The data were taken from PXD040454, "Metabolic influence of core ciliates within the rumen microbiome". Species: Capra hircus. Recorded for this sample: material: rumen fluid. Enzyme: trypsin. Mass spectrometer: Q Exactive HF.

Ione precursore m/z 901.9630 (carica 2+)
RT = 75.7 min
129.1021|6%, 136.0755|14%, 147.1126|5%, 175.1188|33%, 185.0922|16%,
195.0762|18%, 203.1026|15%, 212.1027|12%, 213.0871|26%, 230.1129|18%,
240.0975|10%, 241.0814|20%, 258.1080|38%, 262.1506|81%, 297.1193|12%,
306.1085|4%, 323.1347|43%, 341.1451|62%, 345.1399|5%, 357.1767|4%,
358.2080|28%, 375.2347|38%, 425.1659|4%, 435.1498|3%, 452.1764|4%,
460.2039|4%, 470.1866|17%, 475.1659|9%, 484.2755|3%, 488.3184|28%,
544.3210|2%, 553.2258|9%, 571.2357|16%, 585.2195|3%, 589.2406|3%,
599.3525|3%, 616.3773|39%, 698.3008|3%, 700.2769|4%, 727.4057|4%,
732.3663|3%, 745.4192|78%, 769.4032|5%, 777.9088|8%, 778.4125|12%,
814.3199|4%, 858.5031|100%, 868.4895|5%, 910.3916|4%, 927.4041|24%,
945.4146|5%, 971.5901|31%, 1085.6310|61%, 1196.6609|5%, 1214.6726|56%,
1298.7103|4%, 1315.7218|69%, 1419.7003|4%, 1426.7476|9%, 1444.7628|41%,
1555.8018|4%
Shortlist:
* ETQETENLLEQLISR - firm, 98%
Modified residues: none
Formula: C75H127N21O30
Error: +3.1 ppm
Explained intensity: 83%
Backbone bonds with an ion: 12 of 14
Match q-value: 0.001
Measured neutral mass: 1801.911 Da
Specificity: one end was not made by the enzyme
Residues whose order the peaks leave open: E1-Q3
Marked peaks: y1 = 175.1188 | a2 = 203.1026 | internal TQ-18 = 212.1027 | b2-18 = 213.0871 | internal TQ = 230.1129 | internal QE-18 = 240.0975 | internal QE = 258.1080 | y2 = 262.1506 | b3-18 = 341.1451 | internal TEN = 345.1399 | internal ENL = 357.1767 | y3-17 = 358.2080 | y3 = 375.2347 | internal TQET = 460.2039 | b4-18 = 470.1866 | internal LLEQ = 484.2755 | y4 = 488.3184 | b5-18 = 571.2357 | b5 = 589.2406 | y5-17 = 599.3525 | y5 = 616.3773 | b6-18 = 700.2769 | y6-18 = 727.4057 | y6 = 745.4192 | y13-18^2 = 777.9088 | y13-18^2 13C = 778.4125 | b7-18 = 814.3199 | y7 = 858.5031 | b8-18 = 927.4041 | b8 = 945.4146 | y8 = 971.5901 | y9 = 1085.6310 | y10-18 = 1196.6609 | y10 = 1214.6726 | y11 = 1315.7218 | y12-18 = 1426.7476 | y12 = 1444.7628 | y13-17 = 1555.8018